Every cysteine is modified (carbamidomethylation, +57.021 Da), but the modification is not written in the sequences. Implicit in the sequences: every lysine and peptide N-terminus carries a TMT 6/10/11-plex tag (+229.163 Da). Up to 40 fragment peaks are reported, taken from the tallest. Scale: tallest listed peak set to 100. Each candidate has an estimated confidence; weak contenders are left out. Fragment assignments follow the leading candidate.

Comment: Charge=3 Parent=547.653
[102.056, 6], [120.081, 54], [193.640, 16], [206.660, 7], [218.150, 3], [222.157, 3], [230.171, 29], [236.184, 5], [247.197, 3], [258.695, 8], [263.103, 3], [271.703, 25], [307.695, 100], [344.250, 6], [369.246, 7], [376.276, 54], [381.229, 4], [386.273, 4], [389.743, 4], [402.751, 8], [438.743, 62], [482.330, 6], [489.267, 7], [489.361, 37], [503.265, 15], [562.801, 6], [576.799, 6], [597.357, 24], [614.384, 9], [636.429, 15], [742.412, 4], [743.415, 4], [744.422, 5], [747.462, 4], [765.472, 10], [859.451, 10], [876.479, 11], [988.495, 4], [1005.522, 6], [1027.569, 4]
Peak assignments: [(307.695, "b3++"), (438.743, "b5++"), (120.081, "F immonium"), (376.276, "y1"), (489.361, "y2"), (230.171, "tag ion"), (597.357, "b3-NH3"), (193.640, "b1++"), (503.265, "b6++"), (636.429, "y3"), (876.479, "b5"), (859.451, "b5-NH3"), (765.472, "y4"), (614.384, "b3"), (562.801, "y7-H2O++"), (102.056, "E immonium"), (1005.522, "b6"), (482.330, "b2-NH3"), (576.799, "b7++"), (744.422, "b4-NH3"), (386.273, "b1"), (1027.569, "y6"), (381.229, "b4++"), (988.495, "b6-NH3"), (747.462, "y4-H2O"), (263.103, "internal-DF")]
Top candidate: RIDFDEFLK
Certainty: 0.99
Modified residues: only the fixed ones
Intensity explained: 84%
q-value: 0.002
Protein: Troponin C, skeletal muscle (Tnnc2, P20801)
Location: 146-154
Measured neutral mass: 1639.937 Da

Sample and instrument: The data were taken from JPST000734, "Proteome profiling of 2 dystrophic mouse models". Organism of origin: Mus musculus. Experimental condition: strain: C57BL/6 background; material: tibialis anterior muscle; health: mixed: healthy and Duchenne muscular dystrophy models; time: 80 weeks of age; multiplexed genotypes: wild type, mdx, mdx52 (3 mice each); fraction: IEF fraction 57. The sample was digested using trypsin. Spectra from Q Exactive, fragmentation method HCD.